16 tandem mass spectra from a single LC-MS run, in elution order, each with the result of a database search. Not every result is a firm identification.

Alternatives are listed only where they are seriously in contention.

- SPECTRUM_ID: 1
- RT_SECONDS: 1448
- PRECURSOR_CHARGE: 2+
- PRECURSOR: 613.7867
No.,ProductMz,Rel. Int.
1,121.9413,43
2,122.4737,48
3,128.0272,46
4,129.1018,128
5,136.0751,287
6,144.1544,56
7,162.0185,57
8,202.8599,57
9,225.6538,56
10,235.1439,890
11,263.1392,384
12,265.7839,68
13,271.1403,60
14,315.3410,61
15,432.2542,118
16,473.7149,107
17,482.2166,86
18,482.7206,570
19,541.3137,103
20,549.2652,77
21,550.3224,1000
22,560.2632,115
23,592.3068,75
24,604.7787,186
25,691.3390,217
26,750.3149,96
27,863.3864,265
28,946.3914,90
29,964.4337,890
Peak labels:
432.2542 → y3
691.3390 → y6
863.3864 → y8
964.4337 → y9
482.7206 → y9^2
263.1392 → b2
129.1018 → y1-H2O
473.7149 → y9-H2O^2
235.1439 → a2
604.7787 → precursor-H2O^2
136.0751 → imm. Y
Proposed sequence: YVTGDGSDREK
Conf.: high, 90%
Monoisotopic mass: 1225.5575 Da; Protein match: Uronate isomerase (uxaC, C0D8N1); Taxon: [Clostridium] asparagiforme

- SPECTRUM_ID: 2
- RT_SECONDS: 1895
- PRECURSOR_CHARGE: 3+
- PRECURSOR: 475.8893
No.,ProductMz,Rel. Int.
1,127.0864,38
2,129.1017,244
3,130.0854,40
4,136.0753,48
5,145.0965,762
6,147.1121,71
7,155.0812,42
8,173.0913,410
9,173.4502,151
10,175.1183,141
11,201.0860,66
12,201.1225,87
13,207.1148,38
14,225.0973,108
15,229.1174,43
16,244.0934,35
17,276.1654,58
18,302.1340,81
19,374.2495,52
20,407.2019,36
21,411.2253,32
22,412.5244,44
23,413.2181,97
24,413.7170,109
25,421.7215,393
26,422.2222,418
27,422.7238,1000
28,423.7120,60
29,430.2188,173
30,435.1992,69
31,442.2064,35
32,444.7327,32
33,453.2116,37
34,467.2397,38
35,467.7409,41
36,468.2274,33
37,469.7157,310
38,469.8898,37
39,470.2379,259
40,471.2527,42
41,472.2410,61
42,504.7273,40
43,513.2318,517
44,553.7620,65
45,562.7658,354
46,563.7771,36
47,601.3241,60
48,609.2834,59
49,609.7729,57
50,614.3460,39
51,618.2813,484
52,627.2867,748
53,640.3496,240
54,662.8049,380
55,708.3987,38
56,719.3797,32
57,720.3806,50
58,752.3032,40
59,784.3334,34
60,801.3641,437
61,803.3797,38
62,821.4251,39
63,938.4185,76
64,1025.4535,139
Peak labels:
175.1183 → y1
276.1654 → y2
413.2181 → y3
207.1148 → y3^2
640.3496 → y6
801.3641 → y7
938.4185 → y8
469.7157 → y8^2
1025.4535 → y9
513.2318 → y9^2
562.7658 → y10^2
627.2867 → y11^2
662.8049 → y12^2
442.2064 → y12^3
173.0913 → b2
302.1340 → b3
784.3334 → y7-NH3
553.7620 → y10-H2O^2
618.2813 → y11-H2O^2
155.0812 → b2-H2O
145.0965 → a2
469.8898 → precursor-H2O^3
201.0860 → AE internal
201.1225 → EV-CO internal
225.0973 → SH internal
229.1174 → EV internal
Proposed sequence: TAEVSHC[+58.0055]GIGHTR
Conf.: high, 90%
Protein match: Glutamine--fructose-6-phosphate aminotransferase [isomerizing] (glmS, A0ABV1D4V1); Taxon: Enterocloster hominis

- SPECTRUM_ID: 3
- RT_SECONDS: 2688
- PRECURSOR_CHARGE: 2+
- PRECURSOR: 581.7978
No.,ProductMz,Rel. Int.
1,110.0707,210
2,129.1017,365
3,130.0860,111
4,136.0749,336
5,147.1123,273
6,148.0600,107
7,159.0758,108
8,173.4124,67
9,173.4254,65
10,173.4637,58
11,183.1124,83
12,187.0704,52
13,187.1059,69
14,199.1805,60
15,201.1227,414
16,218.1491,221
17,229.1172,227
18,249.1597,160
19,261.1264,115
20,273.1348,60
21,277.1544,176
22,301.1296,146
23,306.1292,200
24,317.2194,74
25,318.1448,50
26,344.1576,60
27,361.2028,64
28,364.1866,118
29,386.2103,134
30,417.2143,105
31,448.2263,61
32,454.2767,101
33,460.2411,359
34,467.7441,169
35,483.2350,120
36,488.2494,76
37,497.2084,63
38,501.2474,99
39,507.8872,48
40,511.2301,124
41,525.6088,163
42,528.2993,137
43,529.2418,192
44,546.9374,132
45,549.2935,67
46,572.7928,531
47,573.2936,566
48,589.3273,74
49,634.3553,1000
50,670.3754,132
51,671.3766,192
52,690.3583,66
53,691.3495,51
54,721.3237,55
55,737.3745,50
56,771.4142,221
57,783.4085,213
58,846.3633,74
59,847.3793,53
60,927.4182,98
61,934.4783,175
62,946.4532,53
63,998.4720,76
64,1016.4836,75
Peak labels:
147.1123 → y1
218.1491 → y2
317.2194 → y3
634.3553 → y6
771.4142 → y7
386.2103 → y7^2
934.4783 → y8
467.7441 → y8^2
229.1172 → b2
529.2418 → b4
846.3633 → b7
1016.4836 → b9
129.1017 → y1-H2O
130.0860 → y1-NH3
511.2301 → b4-H2O
998.4720 → b9-H2O
201.1227 → a2
364.1866 → a3
501.2474 → a4
572.7928 → precursor-H2O^2
573.2936 → precursor-NH3^2
273.1348 → YH-CO internal
301.1296 → YH internal
318.1448 → PGY internal
417.2143 → PGYV internal
488.2494 → PGYVA internal
110.0707 → imm. H
136.0749 → imm. Y
Proposed sequence: EVYHPGYVAK
Conf.: very high, 99%
Monoisotopic mass: 1161.5819 Da; Protein match: Phosphoribosylformylglycinamidine synthase (WMQ36_18890, A0ABV1DB76); Taxon: Enterocloster hominis

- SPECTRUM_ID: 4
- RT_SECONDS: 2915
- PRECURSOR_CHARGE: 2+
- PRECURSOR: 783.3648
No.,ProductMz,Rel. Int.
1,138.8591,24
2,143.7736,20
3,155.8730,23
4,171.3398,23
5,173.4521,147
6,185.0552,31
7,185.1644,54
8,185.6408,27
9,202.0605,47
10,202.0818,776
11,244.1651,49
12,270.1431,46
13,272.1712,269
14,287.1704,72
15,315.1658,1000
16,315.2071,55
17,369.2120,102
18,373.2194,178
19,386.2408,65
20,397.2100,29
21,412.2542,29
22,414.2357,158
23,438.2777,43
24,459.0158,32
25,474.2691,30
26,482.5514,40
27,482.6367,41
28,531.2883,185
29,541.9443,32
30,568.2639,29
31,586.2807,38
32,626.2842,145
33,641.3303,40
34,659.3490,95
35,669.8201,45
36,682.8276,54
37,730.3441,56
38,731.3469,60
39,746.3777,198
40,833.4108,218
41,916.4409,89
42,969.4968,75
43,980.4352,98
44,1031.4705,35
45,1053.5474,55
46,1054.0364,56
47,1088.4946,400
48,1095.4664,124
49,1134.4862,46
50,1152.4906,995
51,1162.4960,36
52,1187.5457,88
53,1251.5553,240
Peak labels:
272.1712 → y2
373.2194 → y3
474.2691 → y4
531.2883 → y5
659.3490 → y6
746.3777 → y7
833.4108 → y8
980.4352 → y9
1095.4664 → y10
1152.4906 → y11
1251.5553 → y12
626.2842 → y12^2
682.8276 → y13^2
202.0818 → b2
315.1658 → b3
414.2357 → b4
586.2807 → b6
641.3303 → y6-H2O
916.4409 → y9-CH4SO
1031.4705 → y10-CH4SO
1088.4946 → y11-CH4SO
1134.4862 → y11-H2O
185.0552 → b2-NH3
397.2100 → b4-NH3
568.2639 → b6-H2O
287.1704 → a3
386.2408 → a4
Proposed sequence: SNLVGDM[+15.9949]SSQGTTPR
Conf.: very high, 99%
Monoisotopic mass: 1564.7151 Da

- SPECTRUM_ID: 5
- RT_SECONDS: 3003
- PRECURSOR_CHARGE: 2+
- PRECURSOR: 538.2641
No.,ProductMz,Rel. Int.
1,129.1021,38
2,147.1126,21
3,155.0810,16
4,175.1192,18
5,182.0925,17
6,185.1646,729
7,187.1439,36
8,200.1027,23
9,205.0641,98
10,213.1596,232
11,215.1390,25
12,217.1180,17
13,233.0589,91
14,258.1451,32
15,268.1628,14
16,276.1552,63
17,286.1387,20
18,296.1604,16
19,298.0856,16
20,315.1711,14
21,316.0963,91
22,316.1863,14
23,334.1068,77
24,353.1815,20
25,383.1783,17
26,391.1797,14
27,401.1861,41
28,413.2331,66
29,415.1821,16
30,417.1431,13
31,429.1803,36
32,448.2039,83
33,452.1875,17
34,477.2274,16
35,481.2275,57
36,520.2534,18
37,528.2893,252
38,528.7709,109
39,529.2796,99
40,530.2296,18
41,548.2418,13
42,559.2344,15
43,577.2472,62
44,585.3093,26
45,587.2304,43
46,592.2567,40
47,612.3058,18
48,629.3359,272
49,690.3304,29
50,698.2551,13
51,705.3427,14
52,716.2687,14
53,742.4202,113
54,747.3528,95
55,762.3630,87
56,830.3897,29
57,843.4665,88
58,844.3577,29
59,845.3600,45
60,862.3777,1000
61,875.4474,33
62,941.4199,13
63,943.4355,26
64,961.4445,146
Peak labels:
175.1192 → y1
528.2893 → y5
629.3359 → y6
315.1711 → y6^2
742.4202 → y7
843.4665 → y8
233.0589 → b2
334.1068 → b3
548.2418 → b5
612.3058 → y6-NH3
413.2331 → y8-H2O^2
316.0963 → b3-H2O
429.1803 → b4-H2O
530.2296 → b5-H2O
205.0641 → a2
316.1863 → TIT internal
Proposed sequence: C[+58.0055]ATITPNAAR
Conf.: high, 90%
Likely also present: IVDGLEGDEK, 2+, precursor 537.77. Ions: y1 147.1126, b2 213.1596, y2 276.1552, y3 391.1797, y4 448.2039, y5 577.2472, y6 690.3304, y7 747.3528, y8 862.3777, y9 961.4445

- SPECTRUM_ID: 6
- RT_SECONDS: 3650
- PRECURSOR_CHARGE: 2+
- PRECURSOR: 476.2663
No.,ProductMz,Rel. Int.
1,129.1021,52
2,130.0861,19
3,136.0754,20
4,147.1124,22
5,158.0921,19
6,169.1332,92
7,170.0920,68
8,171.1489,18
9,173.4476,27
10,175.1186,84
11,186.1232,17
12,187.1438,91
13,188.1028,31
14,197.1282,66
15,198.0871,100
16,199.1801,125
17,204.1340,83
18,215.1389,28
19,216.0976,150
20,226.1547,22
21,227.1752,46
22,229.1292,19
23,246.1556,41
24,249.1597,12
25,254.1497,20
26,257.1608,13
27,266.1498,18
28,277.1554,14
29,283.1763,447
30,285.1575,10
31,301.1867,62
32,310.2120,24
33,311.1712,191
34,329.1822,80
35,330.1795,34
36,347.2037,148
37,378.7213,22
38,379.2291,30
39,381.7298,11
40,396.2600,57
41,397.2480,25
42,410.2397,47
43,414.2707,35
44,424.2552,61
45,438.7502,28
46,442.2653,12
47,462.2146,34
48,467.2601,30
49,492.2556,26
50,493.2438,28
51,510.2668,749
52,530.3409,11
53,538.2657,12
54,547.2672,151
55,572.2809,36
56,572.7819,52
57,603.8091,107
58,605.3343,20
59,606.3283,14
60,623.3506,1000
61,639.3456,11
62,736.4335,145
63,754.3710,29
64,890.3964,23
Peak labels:
175.1186 → y1
246.1556 → y2
347.2037 → y3
510.2668 → y4
623.3506 → y5
736.4335 → y6
216.0976 → b3
329.1822 → b4
442.2653 → b5
605.3343 → b6
158.0921 → y1-NH3
229.1292 → y2-NH3
330.1795 → y3-NH3
492.2556 → y4-H2O
493.2438 → y4-NH3
606.3283 → y5-NH3
410.2397 → y7-H2O^2
438.7502 → y8-H2O^2
198.0871 → b3-H2O
311.1712 → b4-H2O
424.2552 → b5-H2O
188.1028 → a3
301.1867 → a4
414.2707 → a5
467.2601 → precursor-H2O^2
187.1438 → TI-CO internal
197.1282 → TI-H2O internal
199.1801 → IL-CO internal
215.1389 → TI internal
227.1752 → IL internal
249.1597 → LY-CO internal
277.1554 → LY internal
136.0754 → imm. Y
Proposed sequence: GGTILYTAR
Conf.: very high, 99%
Monoisotopic mass: 950.5185 Da

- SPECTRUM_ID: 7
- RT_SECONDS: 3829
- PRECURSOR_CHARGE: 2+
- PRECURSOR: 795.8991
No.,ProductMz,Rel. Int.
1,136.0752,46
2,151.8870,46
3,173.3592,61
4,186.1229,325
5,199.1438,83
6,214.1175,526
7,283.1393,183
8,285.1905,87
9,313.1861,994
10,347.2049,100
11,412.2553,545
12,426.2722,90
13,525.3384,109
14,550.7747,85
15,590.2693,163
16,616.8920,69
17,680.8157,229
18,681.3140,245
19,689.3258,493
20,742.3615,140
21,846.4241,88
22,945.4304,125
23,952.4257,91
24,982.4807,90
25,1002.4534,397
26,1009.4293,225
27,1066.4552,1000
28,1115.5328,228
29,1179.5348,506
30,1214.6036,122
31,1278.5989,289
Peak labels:
347.2049 → y3
952.4257 → y9
1009.4293 → y10
1066.4552 → y11
1179.5348 → y12
590.2693 → y12^2
1278.5989 → y13
214.1175 → b2
313.1861 → b3
412.2553 → b4
525.3384 → b5
945.4304 → y10-CH4SO
1002.4534 → y11-CH4SO
1214.6036 → y13-CH4SO
186.1229 → a2
285.1905 → a3
199.1438 → VV internal
Proposed sequence: NVVVIGGGNTAM[+15.9949]DTAR
Conf.: high, 90%
Monoisotopic mass: 1589.7832 Da

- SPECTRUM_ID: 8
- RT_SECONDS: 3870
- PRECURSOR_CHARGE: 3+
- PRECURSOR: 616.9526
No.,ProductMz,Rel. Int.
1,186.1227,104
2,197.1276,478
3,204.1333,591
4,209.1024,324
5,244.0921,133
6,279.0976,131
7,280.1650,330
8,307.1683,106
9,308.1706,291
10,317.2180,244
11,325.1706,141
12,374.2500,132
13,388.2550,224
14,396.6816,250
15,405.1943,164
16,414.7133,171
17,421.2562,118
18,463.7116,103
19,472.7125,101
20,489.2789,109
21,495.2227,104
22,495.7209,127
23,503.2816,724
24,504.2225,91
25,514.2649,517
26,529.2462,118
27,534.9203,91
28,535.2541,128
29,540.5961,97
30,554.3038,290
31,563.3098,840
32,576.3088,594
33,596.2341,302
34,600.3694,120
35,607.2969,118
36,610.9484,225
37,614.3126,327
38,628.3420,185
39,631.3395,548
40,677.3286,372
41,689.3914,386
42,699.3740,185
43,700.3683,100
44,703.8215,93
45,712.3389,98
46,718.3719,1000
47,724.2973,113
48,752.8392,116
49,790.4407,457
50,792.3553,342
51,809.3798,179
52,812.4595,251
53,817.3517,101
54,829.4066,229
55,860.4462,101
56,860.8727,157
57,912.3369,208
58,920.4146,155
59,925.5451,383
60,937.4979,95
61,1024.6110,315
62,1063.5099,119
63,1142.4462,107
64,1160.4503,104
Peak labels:
374.2500 → y3
489.2789 → y4
576.3088 → y5
689.3914 → y6
790.4407 → y7
937.4979 → y8
752.8392 → y12^2
817.3517 → y13^2
860.8727 → y14^2
912.3369 → b7
1160.4503 → b9
1142.4462 → b9-H2O
610.9484 → precursor-H2O^3
Proposed sequence: KSEYENC[+58.0055]FTISDKAR
Conf.: high, 90%

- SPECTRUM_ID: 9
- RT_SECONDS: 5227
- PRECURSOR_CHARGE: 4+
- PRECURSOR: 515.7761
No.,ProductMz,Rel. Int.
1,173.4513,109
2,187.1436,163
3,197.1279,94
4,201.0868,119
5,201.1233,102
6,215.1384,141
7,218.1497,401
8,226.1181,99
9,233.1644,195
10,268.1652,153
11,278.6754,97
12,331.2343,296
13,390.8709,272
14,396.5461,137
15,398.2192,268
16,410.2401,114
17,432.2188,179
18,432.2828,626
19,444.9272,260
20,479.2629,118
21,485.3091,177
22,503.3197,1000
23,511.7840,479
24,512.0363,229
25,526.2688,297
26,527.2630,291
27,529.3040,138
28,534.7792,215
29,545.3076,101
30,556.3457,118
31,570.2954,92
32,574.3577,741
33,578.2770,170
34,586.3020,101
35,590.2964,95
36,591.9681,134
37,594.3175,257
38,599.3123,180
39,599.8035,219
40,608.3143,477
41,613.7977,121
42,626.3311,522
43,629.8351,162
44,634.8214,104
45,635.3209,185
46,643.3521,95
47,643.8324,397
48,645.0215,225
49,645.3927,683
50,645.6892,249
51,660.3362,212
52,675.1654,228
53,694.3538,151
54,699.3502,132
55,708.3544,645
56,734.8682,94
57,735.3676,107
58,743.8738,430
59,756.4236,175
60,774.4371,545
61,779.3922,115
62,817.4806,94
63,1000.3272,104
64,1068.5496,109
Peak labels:
218.1497 → y2
331.2343 → y3
432.2828 → y4
503.3197 → y5
574.3577 → y6
645.3927 → y7
774.4371 → y8
398.2192 → b3
527.2630 → b4
626.3311 → b5
1068.5496 → b9
534.7792 → b9^2
608.3143 → b10^2
643.8324 → b11^2
708.3544 → b12^2
743.8738 → b13^2
779.3922 → b14^2
201.1233 → y2-NH3
485.3091 → y5-H2O
556.3457 → y6-H2O
278.6754 → y6-H2O^2
756.4236 → y8-H2O
526.2688 → b9-NH3^2
599.3123 → b10-H2O^2
599.8035 → b10-NH3^2
634.8214 → b11-H2O^2
635.3209 → b11-NH3^2
699.3502 → b12-H2O^2
734.8682 → b13-H2O^2
233.1644 → a2
187.1436 → TI-CO internal
197.1279 → TI-H2O internal
201.0868 → AE internal
215.1384 → TI internal
479.2629 → IHEV internal
735.3676 → b13-H2O^2 iso1
Proposed sequence: FIHEVKEGQFAEAAATIAK
Conf.: very high, 99%
Monoisotopic mass: 2059.0738 Da; Protein match: Glutamate synthase (NADPH), homotetrameric (gltA, C0CXS8); Taxon: [Clostridium] asparagiforme

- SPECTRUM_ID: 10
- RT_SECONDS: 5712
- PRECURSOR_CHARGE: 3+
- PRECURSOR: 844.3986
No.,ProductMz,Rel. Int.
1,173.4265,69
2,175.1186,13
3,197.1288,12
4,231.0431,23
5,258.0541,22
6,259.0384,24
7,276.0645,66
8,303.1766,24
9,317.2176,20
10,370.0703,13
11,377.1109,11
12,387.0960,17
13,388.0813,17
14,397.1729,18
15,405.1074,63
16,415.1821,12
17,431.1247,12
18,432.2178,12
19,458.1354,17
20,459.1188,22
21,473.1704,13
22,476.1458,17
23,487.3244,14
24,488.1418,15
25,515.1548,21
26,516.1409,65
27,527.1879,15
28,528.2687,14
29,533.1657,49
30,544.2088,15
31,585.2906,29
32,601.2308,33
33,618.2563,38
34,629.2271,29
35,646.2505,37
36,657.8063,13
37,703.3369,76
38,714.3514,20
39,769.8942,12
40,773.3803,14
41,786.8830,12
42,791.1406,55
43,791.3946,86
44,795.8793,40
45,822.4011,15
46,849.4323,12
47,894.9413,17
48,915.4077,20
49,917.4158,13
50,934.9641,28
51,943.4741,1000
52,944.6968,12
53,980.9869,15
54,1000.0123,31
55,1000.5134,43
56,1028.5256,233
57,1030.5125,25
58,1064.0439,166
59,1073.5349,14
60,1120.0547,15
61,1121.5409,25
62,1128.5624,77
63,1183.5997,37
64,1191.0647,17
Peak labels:
175.1186 → y1
303.1766 → y2
432.2178 → y3
703.3369 → y6
915.4077 → y8
657.8063 → y11^2
714.3514 → y12^2
795.8793 → y13^2
894.9413 → y15^2
943.4741 → y16^2
1000.0123 → y17^2
1028.5256 → y18^2
1064.0439 → y19^2
1128.5624 → y20^2
276.0645 → b2
405.1074 → b3
476.1458 → b4
533.1657 → b5
646.2505 → b6
934.9641 → y16-NH3^2
1120.0547 → y20-NH3^2
258.0541 → b2-H2O
259.0384 → b2-NH3
387.0960 → b3-H2O
388.0813 → b3-NH3
458.1354 → b4-H2O
459.1188 → b4-NH3
515.1548 → b5-H2O
516.1409 → b5-NH3
629.2271 → b6-NH3
377.1109 → a3
618.2563 → a6
197.1288 → PV internal
1000.5134 → y17^2 iso1
Proposed sequence: C[+58.0055]NEAGIPVVYINREPDAAEEQR
Conf.: high, 90%
Protein match: D-galactose/methyl-galactoside binding periplasmic protein MglB (CLOSTASPAR_03035, C0D198); Taxon: [Clostridium] asparagiforme

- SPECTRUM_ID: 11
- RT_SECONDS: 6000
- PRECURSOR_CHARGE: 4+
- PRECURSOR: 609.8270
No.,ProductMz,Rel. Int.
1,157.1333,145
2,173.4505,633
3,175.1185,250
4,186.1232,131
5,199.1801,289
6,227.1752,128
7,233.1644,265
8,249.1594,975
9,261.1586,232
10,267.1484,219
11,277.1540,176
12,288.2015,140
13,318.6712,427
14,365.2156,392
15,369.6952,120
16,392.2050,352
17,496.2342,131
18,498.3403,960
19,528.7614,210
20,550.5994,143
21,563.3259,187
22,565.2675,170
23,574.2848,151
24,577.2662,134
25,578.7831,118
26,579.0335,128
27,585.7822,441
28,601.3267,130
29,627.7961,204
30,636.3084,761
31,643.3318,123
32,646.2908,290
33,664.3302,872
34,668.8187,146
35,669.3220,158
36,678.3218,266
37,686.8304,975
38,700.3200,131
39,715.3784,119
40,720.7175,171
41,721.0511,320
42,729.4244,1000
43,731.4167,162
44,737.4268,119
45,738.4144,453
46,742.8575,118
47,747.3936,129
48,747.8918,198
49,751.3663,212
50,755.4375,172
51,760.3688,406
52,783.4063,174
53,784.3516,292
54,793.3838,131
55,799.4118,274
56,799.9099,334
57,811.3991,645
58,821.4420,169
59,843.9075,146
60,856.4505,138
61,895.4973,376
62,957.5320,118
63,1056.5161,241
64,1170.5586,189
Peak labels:
729.4244 → y6
365.2156 → y6^2
957.5320 → y8
799.4118 → y15^2
720.7175 → y20^3
277.1540 → b2
249.1594 → a2
721.0511 → y20^3 iso1
799.9099 → y15^2 iso1
Proposed sequence: YINVVHLPNGVDASDLPTEVRK
Conf.: low, 60%

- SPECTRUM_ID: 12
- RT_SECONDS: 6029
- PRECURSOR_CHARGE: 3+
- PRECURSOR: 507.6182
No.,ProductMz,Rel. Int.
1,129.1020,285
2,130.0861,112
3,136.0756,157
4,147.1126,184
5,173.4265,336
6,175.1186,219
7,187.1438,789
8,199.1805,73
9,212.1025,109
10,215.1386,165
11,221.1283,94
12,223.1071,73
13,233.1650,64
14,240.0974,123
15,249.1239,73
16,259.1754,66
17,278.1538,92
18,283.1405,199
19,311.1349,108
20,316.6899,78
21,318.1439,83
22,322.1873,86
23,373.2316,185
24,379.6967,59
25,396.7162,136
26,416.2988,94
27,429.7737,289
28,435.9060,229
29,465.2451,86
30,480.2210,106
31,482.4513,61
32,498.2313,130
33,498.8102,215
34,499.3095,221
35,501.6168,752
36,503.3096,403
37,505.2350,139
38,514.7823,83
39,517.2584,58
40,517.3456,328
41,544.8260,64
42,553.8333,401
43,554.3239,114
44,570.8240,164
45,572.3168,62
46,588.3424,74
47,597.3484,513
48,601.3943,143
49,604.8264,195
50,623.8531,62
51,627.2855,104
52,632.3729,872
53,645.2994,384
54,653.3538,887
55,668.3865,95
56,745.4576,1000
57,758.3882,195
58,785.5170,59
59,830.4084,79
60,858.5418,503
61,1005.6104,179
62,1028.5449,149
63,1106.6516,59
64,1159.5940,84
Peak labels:
175.1186 → y1
416.2988 → y3
517.3456 → y4
259.1754 → y4^2
632.3729 → y5
316.6899 → y5^2
745.4576 → y6
373.2316 → y6^2
858.5418 → y7
429.7737 → y7^2
1005.6104 → y8
503.3096 → y8^2
1106.6516 → y9
553.8333 → y9^2
597.3484 → y10^2
668.3865 → y12^2
544.8260 → y9-H2O^2
588.3424 → y10-H2O^2
240.0974 → b3-NH3
311.1349 → b4-NH3
498.2313 → b6-H2O
645.2994 → b7-H2O
758.3882 → b8-H2O
501.6168 → precursor-H2O^3
187.1438 → TL-CO internal
215.1386 → TL internal
221.1283 → TF-CO internal
249.1239 → TF internal
Proposed sequence: QGAASTFLLDTLKR
Conf.: very high, 99%
Monoisotopic mass: 1519.8358 Da; Protein match: M18 family aminopeptidase (CLOSTASPAR_05849, C0D999); Taxon: [Clostridium] asparagiforme

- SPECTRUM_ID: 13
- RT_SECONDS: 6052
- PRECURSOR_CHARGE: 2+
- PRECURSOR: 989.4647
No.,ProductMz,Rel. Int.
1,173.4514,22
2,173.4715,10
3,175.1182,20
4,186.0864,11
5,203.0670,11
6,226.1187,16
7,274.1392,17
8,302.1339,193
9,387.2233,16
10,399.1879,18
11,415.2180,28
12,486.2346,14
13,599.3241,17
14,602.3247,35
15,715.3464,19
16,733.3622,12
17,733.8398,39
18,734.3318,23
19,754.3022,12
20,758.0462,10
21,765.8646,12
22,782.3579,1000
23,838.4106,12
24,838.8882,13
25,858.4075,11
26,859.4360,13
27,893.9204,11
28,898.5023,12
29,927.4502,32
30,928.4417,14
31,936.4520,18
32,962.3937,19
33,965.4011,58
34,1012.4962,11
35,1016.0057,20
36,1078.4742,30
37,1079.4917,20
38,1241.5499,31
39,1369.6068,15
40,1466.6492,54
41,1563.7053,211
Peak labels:
175.1182 → y1
602.3247 → y5
965.4011 → y8
1078.4742 → y9
1241.5499 → y10
1369.6068 → y11
1466.6492 → y12
733.8398 → y12^2
1563.7053 → y13
782.3579 → y13^2
838.8882 → y14^2
203.0670 → b2
302.1339 → b3
415.2180 → b4
274.1392 → a3
387.2233 → a4
186.0864 → AN internal
226.1187 → PQ internal
486.2346 → PPQY internal
Proposed sequence: SDVIPPQYISC[+58.0055]DANIER
Conf.: high, 90%
Protein match: Glucose-1-phosphate adenylyltransferase (glgC, A0A3E2VRS8); Taxon: Enterocloster citroniae

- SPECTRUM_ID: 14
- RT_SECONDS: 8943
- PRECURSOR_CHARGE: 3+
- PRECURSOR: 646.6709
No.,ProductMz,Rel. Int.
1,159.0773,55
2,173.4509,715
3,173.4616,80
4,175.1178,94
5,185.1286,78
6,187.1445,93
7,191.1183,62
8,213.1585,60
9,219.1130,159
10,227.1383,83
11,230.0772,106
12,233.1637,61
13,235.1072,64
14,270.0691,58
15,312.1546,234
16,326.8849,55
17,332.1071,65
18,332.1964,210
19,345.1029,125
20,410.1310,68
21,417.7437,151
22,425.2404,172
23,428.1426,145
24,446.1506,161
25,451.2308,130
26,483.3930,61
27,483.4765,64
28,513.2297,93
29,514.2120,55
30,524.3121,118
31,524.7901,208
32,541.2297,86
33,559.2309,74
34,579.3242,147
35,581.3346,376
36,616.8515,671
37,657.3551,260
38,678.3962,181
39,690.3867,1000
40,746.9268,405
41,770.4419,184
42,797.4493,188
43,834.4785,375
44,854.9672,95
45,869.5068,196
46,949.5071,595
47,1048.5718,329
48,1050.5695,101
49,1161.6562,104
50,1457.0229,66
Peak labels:
175.1178 → y1
451.2308 → y3
579.3242 → y4
678.3962 → y5
834.4785 → y7
417.7437 → y7^2
949.5071 → y8
1048.5718 → y9
524.7901 → y9^2
1161.6562 → y10
581.3346 → y10^2
616.8515 → y11^2
690.3867 → y12^2
746.9268 → y13^2
797.4493 → y14^2
854.9672 → y15^2
230.0772 → b3
345.1029 → b4
446.1506 → b5
559.2309 → b6
428.1426 → b5-H2O
541.2297 → b6-H2O
185.1286 → AL internal
191.1183 → FA-CO internal
213.1585 → LV internal
219.1130 → FA internal
332.1071 → DDT internal
332.1964 → LFA internal
Proposed sequence: GGDDTLFALVDGVVKFER
Conf.: very high, 99%
Monoisotopic mass: 1936.9894 Da

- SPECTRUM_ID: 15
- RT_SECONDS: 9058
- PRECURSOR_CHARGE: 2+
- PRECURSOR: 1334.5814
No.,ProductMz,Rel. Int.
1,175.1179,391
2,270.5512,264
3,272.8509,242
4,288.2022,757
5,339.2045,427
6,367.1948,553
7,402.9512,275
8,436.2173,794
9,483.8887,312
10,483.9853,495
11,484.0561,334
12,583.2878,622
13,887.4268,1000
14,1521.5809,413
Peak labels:
175.1179 → y1
288.2022 → y2
1521.5809 → y12
367.1948 → b4
887.4268 → b9
436.2173 → b5-H2O
583.2878 → b6-H2O
339.2045 → a4
Proposed sequence: [-17.0265]-QAALSFSQAFIDEEEDEQEDDIR
Conf.: low, 60%

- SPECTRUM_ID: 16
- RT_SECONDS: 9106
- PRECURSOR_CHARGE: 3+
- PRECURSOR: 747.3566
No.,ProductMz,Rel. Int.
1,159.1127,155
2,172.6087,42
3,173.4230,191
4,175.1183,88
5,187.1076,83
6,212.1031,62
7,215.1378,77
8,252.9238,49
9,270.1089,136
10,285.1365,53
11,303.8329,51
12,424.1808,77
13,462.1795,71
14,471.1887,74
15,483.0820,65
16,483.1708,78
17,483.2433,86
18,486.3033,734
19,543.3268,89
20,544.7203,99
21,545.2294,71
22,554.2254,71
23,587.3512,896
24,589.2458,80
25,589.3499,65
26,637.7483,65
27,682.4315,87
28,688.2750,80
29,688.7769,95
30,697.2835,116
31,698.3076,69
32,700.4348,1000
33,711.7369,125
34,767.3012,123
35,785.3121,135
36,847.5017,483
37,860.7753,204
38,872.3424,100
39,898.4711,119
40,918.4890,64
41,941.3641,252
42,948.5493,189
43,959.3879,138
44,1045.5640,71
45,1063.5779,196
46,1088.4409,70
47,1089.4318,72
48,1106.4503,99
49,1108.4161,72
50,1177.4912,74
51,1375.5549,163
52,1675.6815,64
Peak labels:
175.1183 → y1
486.3033 → y4
587.3512 → y5
700.4348 → y6
847.5017 → y7
948.5493 → y8
1063.5779 → y9
785.3121 → b7
872.3424 → b8
959.3879 → b9
1106.4503 → b10
1177.4912 → b11
682.4315 → y6-H2O
1045.5640 → y9-H2O
767.3012 → b7-H2O
941.3641 → b9-H2O
1088.4409 → b10-H2O
1375.5549 → b13-H2O
212.1031 → PN internal
215.1378 → LT internal
424.1808 → PNPD internal
Proposed sequence: C[+58.0055]PNPDSISSFADTFLTPTLR
Conf.: high, 90%
Protein match: L-2-amino-thiazoline-4-carboxylic acid hydrolase (WMQ36_16800, A0ABV1DA39); Taxon: Enterocloster hominis

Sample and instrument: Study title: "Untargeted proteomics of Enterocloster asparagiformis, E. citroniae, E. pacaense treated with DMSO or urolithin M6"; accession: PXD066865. Study of urolithin metabolism by gut Enterocloster species. Cultures of E. asparagiformis, E. citroniae and E. pacaense were treated with urolithin M6 or DMSO vehicle, and untargeted proteomics was used to find proteins induced by the urolithin, leading to a 10-hydroxy urolithin dehydroxylase operon (uxd). Recorded for this sample: material: cell lysate; treatment: vehicle (DMSO); time: 4 h. The proteins underwent trypsin digestion. Measurements were performed with Orbitrap Fusion as the instrument.